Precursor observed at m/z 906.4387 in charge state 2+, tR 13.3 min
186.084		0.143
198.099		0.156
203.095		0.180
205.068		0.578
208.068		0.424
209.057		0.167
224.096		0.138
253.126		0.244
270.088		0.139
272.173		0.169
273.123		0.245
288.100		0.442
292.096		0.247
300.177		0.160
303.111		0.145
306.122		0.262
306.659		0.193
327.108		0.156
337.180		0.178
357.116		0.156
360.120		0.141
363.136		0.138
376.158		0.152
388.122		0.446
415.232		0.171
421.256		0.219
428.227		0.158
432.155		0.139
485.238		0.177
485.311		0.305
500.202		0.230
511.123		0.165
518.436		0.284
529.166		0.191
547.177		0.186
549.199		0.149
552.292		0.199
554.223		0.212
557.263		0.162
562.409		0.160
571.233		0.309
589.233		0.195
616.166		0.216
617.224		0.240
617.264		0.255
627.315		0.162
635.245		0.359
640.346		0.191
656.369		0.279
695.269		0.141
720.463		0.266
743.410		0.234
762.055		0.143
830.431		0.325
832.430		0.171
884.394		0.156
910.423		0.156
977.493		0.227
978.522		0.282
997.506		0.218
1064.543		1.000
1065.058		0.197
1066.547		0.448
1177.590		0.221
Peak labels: 485.311: y5, 656.369: y8, 743.410: y9, 830.431: y10, 977.493: y11, 1064.543: y12, 363.136: b4, 635.245: b7, 288.100: b3-H2O, 432.155: b5-H2O, 547.177: b6-NH3, 617.224: b7-H2O, 292.096: int. M[+15.9949]GS
Candidate: GTM[+15.9949]GSNALSFSSGGGPGAIK
How sure: 90%
Mods: oxidation on M3 | Chemical formula: C75H122N22O28S | Theoretical neutral mass: 1810.8520 Da | Precursor mass error: +6.0 ppm | Explained intensity: 28% | Backbone bonds with an ion: 8 of 19 | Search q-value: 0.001 | Observed mass: 1810.863 Da

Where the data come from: The digest was prepared with trypsin.